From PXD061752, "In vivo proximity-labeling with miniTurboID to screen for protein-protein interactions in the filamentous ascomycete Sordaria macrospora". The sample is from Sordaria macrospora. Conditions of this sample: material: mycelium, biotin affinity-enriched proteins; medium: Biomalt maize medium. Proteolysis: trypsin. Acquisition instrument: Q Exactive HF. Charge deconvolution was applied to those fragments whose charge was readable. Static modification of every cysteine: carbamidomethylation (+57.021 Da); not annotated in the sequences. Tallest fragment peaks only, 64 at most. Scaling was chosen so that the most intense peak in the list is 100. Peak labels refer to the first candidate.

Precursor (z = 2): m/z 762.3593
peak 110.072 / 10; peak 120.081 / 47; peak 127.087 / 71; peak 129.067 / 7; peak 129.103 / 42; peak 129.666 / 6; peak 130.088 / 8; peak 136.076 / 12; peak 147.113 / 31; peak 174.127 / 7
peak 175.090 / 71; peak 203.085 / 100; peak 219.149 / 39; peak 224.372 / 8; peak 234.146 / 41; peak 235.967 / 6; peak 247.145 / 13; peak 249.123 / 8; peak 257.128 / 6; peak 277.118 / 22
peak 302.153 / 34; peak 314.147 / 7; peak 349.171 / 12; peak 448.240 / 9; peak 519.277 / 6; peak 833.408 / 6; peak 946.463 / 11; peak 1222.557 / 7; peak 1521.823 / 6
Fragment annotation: immonium F = 120.08; internal-AG = 129.07; y1-18 = 129.10; y1-17 = 130.09; y1 = 147.11; a2 = 175.09; b2 = 203.09; internal-VF-28 = 219.15; y2 = 234.15; internal-VF = 247.15; internal-FE-28 = 249.12; internal-FE = 277.12; b3 = 302.15; internal-AGGQ = 314.15; y3 = 349.17; y4 = 448.24; y5 = 519.28; y10 = 946.46; y12 = 1222.56
What it could be:
  AMVFENAGGQAVDSK, high, 99%
Mods: none
Formula: C64H102N18O23S
Calculated mass: 1522.7086 Da
Explained intensity: 79%
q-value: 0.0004
Taxon: Sordaria macrospora
Specificity: one end was not made by the enzyme